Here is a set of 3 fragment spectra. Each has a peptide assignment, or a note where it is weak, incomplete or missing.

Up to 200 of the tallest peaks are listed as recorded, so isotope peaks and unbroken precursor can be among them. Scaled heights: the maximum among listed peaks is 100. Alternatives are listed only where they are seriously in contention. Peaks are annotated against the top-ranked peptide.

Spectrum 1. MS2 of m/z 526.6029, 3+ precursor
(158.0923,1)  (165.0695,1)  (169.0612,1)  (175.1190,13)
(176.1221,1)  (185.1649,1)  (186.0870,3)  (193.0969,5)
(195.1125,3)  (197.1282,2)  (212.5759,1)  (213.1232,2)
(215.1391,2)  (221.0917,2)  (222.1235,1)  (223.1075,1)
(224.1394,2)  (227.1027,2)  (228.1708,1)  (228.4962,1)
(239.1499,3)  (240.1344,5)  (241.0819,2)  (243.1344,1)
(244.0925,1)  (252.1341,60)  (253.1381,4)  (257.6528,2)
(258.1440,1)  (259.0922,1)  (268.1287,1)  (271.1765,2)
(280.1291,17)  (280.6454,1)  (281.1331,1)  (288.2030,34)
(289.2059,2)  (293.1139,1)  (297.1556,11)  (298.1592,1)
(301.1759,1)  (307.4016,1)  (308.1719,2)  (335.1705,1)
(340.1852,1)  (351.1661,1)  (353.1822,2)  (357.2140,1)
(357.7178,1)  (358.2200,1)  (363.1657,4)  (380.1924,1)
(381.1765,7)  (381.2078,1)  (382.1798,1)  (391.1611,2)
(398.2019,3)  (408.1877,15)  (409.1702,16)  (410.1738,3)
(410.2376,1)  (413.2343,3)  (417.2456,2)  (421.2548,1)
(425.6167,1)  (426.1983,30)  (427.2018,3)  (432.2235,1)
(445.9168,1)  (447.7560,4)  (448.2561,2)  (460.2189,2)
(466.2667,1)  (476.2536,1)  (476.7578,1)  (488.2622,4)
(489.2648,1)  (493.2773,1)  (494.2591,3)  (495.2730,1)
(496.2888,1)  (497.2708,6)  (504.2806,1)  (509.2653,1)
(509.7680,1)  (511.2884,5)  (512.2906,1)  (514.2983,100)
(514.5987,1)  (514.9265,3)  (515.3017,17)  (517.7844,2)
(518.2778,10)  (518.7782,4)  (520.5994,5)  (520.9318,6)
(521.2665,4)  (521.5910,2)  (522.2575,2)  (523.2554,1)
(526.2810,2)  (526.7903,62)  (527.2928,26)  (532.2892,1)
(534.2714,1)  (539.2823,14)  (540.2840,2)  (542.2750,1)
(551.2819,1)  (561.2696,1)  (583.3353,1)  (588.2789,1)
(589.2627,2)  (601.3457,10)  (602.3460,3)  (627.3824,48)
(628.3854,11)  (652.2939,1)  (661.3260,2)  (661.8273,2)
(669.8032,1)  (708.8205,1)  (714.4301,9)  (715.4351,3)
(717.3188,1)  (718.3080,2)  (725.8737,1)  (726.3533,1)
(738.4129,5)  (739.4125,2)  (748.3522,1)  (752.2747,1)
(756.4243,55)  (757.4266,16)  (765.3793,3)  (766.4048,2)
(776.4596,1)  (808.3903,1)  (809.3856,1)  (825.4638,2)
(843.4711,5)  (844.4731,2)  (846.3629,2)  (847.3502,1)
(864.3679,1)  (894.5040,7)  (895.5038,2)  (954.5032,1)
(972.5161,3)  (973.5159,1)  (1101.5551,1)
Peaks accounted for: 239.15 = b(2)-H2O; 240.13 = b(2)-NH3; 297.16 = b(3)-NH3; 298.16 = b(3)-NH3 M+1; 301.18 = y(4) 2+; 413.23 = y(6)-H2O 2+; 460.22 = b(4)-NH3; 488.26 = y(3); 489.26 = y(3) M+1; 520.60 = parent-H2O 3+; 520.93 = parent-NH3 3+; 521.27 = parent-NH3 3+ M+1; 542.28 = y(8)-H2O 2+; 551.28 = y(8) 2+; 583.34 = y(4)-H2O; 588.28 = b(5)-H2O; 589.26 = b(5)-NH3; 601.35 = y(4); 602.35 = y(4) M+1; 661.33 = y(10) 2+; 661.83 = y(10) 2+ M+1; 714.43 = y(5); 715.44 = y(5) M+1; 717.32 = b(6)-H2O; 718.31 = b(6)-NH3; 825.46 = y(6)-H2O; 843.47 = y(6); 844.47 = y(6) M+1; 846.36 = b(7)-H2O; 847.35 = b(7)-NH3; 864.37 = b(7); 954.50 = y(7)-H2O; 972.52 = y(7); 973.52 = y(7) M+1; 1101.56 = y(8)
Sequence: QKGYEEEIIH(cam)FK (very low, 35%); or another sequence or form (medium, 65%)

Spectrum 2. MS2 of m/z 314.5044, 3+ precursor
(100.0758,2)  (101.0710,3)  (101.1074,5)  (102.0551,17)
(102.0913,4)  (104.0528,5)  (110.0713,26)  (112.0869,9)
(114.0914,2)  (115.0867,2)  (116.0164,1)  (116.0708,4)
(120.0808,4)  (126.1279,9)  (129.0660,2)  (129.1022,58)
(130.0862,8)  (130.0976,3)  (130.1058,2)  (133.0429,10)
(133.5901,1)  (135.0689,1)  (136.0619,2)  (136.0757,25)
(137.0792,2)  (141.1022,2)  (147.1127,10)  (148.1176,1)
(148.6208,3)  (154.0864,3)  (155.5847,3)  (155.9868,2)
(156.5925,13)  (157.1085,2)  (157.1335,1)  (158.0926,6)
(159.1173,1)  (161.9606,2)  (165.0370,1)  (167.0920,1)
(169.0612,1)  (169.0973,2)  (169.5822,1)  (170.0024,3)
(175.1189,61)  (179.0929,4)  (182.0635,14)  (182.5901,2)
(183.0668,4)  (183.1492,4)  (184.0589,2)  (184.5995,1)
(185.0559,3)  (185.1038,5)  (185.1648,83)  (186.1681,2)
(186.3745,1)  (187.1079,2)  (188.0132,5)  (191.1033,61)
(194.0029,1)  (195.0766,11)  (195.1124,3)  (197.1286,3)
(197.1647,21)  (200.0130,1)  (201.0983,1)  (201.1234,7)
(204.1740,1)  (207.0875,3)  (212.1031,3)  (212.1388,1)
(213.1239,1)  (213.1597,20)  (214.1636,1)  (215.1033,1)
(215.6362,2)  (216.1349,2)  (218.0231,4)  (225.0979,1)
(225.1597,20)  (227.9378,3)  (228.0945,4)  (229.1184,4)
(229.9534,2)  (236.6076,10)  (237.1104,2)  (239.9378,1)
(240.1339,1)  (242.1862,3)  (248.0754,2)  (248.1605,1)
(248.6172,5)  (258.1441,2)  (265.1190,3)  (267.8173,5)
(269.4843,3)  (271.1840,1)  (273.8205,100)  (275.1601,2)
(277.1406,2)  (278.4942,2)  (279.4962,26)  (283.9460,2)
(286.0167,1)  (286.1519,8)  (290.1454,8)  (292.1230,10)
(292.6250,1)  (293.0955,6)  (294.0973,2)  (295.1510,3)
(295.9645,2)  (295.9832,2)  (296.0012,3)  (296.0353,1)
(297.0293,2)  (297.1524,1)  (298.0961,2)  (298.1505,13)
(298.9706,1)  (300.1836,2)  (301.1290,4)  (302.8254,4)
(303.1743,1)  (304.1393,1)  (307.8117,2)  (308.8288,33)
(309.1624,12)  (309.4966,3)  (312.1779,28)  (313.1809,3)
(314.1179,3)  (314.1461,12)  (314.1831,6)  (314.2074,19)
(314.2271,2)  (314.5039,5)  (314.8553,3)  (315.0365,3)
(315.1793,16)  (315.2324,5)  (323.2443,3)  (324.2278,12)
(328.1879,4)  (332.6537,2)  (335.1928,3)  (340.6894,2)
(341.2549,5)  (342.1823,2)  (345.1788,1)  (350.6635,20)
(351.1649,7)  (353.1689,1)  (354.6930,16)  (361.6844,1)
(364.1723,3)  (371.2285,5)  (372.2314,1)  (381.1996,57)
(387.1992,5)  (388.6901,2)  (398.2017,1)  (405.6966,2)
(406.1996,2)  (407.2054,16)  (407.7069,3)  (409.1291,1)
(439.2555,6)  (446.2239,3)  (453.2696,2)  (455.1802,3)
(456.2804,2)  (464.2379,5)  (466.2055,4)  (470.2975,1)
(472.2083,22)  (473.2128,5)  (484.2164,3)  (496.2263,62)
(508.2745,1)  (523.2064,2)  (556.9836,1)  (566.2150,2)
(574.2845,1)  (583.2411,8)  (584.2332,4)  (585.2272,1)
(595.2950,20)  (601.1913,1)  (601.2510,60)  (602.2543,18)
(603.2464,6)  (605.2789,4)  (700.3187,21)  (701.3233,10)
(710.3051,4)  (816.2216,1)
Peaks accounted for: -
Sequence: no peptide assigned

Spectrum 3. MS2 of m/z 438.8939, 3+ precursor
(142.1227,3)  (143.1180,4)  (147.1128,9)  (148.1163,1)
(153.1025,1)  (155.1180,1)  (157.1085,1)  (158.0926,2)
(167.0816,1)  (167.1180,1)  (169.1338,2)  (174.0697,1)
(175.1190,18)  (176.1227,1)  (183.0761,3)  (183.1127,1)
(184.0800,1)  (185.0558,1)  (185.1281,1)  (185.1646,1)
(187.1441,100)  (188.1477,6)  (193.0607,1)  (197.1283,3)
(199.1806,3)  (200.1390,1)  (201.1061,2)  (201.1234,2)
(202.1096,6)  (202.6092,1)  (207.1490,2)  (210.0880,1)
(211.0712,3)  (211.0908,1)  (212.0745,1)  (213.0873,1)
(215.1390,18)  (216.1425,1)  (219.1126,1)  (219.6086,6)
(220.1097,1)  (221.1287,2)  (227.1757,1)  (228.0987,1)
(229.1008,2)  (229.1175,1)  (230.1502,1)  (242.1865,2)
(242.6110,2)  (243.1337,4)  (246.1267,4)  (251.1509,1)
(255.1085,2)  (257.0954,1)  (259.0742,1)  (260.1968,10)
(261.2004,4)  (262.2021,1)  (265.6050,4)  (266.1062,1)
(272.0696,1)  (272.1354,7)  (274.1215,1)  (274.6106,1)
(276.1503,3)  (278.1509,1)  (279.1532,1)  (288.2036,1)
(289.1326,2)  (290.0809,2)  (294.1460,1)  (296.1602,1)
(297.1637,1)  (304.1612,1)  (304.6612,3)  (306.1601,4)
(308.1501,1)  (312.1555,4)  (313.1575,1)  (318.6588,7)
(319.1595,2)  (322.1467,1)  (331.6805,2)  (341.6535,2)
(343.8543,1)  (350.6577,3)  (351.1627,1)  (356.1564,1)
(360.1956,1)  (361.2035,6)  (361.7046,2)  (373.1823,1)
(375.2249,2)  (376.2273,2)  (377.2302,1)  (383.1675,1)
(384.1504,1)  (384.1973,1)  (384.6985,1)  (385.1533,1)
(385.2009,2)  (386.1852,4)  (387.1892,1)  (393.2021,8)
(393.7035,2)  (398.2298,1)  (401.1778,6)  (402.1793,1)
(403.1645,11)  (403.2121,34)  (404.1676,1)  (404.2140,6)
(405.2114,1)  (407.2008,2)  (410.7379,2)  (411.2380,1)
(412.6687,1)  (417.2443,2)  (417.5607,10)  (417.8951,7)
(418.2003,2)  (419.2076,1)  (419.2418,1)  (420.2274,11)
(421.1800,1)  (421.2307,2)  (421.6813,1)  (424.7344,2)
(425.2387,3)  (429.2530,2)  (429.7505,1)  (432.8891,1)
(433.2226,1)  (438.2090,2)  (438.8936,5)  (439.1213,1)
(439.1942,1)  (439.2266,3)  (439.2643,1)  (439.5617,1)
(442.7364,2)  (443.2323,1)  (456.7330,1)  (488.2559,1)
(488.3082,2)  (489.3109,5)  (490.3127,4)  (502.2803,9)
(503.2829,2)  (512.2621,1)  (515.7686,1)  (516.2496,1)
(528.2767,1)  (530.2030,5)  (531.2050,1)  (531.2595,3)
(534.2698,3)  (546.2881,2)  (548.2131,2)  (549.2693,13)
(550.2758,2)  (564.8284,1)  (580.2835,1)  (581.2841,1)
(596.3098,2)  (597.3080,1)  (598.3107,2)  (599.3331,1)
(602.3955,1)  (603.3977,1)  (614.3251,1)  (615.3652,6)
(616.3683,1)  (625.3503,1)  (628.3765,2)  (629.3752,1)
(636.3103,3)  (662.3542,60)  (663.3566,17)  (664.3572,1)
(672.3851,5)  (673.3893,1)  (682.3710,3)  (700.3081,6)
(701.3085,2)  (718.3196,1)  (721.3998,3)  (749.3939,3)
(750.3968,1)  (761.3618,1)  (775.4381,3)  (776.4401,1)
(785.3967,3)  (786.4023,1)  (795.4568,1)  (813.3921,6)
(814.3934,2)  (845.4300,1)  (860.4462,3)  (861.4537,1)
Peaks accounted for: -
Sequence: none found

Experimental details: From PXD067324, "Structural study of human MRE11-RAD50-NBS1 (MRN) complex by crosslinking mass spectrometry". Organism(s): Homo sapiens. Crosslinking mass spectrometry of purified recombinant human MRE11-RAD50-NBS1 (MRN) complex bound to DNA in the presence of ATM, to support cryo-EM structural models of DNA end sensing. One crosslinked gel sample was injected twice with two stepped collision energy settings. Protein digestion was performed with trypsin. MS instrument: Orbitrap Exploris 480. The software merged each recognised isotope cluster into one peak at charge 1.